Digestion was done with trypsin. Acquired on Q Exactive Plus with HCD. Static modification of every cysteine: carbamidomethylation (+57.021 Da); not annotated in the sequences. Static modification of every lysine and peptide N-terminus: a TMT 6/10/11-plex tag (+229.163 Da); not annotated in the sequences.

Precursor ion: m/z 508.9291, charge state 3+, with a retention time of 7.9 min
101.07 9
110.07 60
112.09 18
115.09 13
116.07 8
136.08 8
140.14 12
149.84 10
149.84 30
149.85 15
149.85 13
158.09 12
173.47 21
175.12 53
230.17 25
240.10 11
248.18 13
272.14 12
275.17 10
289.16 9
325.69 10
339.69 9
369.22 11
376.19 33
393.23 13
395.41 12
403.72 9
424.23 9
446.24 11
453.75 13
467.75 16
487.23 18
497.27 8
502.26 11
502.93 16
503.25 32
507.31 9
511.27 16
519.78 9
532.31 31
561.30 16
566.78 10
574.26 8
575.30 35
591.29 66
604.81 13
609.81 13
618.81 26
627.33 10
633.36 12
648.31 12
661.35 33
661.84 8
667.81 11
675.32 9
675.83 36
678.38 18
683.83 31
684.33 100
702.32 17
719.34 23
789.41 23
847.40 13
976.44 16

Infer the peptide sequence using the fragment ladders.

The precursor m/z of 508.9291 at charge 3+ translates to a neutral mass of 1523.765 Da.

y ladder as read from the C-terminus, with water plus a proton (19.018) as the base:
y1 175.12: +156.10 = R
y2 289.16: +114.04 = N
y3 376.19: +87.03 = S
y5 591.29: +215.10 = a gap, perhaps N + T, or Q + S
y6 719.34: +128.05 = Q
y7 847.40: +128.06 = Q
y8 976.44: +129.04 = E
MH+ minus the last y ion: 548.33 = a gap, perhaps R + Y, after taking off the terminal +229.16

b series (read from the N-terminus; start 1.007, a proton):
b1 393.23: +392.22 = Y with the terminal +229.16
b3 678.38: +285.15 = a gap, perhaps E + R, or V + W

The complement of y 976.44 lies 156.11 from b 393.23: R

From these steps alone: YREQQ(215.10 Da)SNR.

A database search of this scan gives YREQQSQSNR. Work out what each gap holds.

215.10: SQ, 215.091 by calculation
Whole peptide: calculated 1523.764 Da, measured 1523.765.

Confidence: 99%
Labelled peaks:
y1	175.12
y2	289.16
y3	376.19
y5	591.29
y6	719.34
y7	847.40
y8	976.44
y9(2+)	566.78
b1	393.23
b2(2+)	275.17
b3	678.38
b3(2+)	339.69
b4(2+)	403.72
b5(2+)	467.75
b6(2+)	511.27
b7(2+)	575.30
b8(2+)	618.81
b9(2+)	675.83
y1-NH3	158.09
y2-NH3	272.14
y4-NH3	487.23
y5-NH3	574.26
y6-NH3	702.32
b2-NH3	532.31
b3-NH3	661.35
b4-NH3	789.41
b6-H2O(2+)	502.26
b8-H2O(2+)	609.81
prec-H2O(3+)	502.93
prec-NH3(3+)	503.25
Imm-Q	101.07
Imm-R-NH3	112.09
Imm-Y	136.08
tag ion	230.17